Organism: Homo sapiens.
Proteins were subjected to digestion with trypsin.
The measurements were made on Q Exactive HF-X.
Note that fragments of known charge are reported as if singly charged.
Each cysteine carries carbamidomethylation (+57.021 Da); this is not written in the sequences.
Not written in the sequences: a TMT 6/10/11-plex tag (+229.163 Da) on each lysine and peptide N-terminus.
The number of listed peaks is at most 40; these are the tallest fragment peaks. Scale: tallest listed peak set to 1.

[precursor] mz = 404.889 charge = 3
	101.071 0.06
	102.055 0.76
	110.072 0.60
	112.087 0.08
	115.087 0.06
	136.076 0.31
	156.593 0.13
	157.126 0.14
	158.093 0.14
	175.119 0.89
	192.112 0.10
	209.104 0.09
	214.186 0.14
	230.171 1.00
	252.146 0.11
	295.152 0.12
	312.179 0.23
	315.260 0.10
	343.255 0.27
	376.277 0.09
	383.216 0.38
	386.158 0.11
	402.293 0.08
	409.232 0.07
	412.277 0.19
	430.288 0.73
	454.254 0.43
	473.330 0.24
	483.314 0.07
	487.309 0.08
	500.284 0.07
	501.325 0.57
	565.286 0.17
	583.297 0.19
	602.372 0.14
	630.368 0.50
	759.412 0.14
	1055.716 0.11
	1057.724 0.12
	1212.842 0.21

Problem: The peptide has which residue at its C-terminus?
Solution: It is arginine (R).

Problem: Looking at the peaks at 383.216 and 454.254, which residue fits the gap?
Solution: The spacing comes out at 71.038. That corresponds to alanine (A), residue mass 71.037.

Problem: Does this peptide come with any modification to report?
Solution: No modification to report.

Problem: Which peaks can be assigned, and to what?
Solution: y1 = 175.119; y2 = 312.179; y2++ = 156.593; y3 = 383.216; y3++ = 192.112; y4 = 454.254; y5 = 583.297; b1 = 343.255; b2 = 430.288; b3 = 501.325; b4 = 630.368; b5 = 759.412; y1-NH3 = 158.093; y2-NH3 = 295.152; y5-H2O = 565.286; b2-H2O = 412.277; b3-H2O = 483.314; a1 = 315.260; a2 = 402.293; a3 = 473.330; a4 = 602.372; internal-AH = 209.104; E immonium = 102.055; H immonium = 110.072; R-NH3 immonium = 112.087; cleaved tag = 230.171

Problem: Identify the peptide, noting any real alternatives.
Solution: LSAEEAAHR
P(correct): 0.99

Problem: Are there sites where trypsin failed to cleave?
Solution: No missed cleavages.

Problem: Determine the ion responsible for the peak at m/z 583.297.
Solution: Assignment for m/z 583.297: y5, i.e. the last 5 residues (EAAHR), charge 1+.

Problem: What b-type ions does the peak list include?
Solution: b1, b2, b3, b4 and b5.